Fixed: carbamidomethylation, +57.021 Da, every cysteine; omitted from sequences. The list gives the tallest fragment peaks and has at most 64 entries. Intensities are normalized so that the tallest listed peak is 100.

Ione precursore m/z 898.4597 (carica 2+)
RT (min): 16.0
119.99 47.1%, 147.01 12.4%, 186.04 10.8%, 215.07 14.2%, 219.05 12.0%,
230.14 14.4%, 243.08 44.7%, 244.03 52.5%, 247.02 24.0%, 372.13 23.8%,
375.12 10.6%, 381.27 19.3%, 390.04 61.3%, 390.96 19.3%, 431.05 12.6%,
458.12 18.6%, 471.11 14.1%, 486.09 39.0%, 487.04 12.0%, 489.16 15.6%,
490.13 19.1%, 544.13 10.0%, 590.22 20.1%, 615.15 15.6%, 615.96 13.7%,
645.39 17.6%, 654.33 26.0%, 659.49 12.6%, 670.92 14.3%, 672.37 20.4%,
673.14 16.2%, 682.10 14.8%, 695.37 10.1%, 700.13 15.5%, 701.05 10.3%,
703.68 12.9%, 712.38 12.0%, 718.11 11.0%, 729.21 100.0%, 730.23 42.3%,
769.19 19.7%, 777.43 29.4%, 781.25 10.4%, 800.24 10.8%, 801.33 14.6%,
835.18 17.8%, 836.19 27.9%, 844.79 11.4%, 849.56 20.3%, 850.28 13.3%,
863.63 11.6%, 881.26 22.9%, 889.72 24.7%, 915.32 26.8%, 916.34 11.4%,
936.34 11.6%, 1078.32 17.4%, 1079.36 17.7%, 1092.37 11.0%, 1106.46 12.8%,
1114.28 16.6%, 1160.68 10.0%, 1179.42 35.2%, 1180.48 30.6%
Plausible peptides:
* ELFVQTYSVPNHHPK [secure]
Theoretical neutral mass: 1794.9053 Da | Matched intensity: 56% | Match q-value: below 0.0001 | Organism: Drosophila melanogaster | Observed mass: 1794.905 Da
Ions assigned: 729.21 = y(6); 390.04 = b(3); 244.03 = y(2); 119.99 = immonium F; 243.08 = b(2); 730.23 = y(6) M+1; 1179.42 = y(10); 1180.48 = y(10) M+1; 777.43 = y(13) 2+; 915.32 = y(8); 654.33 = y(11) 2+; 372.13 = b(3)-H2O; 881.26 = b(7); 590.22 = y(10) 2+; 390.96 = b(3) M+1; 458.12 = y(8) 2+; 1078.32 = y(9); 615.15 = y(5)-NH3; 489.16 = b(4); 700.13 = b(6)-H2O; 215.07 = a(2); 471.11 = b(4)-H2O; 703.68 = y(12) 2+; 147.01 = y(1); 916.34 = y(8) M+1; 718.11 = b(6)

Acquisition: Species listed for the study: Drosophila melanogaster and Homo sapiens. The sample: strain: S2. enzyme=trypsin. The mass spectrometer used for acquisition was Orbitrap Fusion. Fragments were measured at unit resolution, so match them within 0.5 m/z.